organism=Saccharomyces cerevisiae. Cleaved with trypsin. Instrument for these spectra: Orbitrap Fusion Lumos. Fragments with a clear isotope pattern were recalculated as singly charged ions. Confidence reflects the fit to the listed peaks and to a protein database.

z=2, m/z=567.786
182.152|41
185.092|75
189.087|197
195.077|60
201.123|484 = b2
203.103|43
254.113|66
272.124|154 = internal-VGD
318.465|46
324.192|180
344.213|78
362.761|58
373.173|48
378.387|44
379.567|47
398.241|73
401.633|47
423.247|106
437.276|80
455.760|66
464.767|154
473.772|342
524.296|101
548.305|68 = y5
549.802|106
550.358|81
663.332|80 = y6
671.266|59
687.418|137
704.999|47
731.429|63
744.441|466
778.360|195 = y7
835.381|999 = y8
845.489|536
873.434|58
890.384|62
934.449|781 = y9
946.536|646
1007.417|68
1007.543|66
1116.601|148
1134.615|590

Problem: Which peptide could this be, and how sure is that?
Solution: SIVGDDNSTVK (prob. 0.99)

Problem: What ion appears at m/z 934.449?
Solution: That's y9 at m/z 934.449, in other words the last 9 residues (VGDDNSTVK), charge 1+.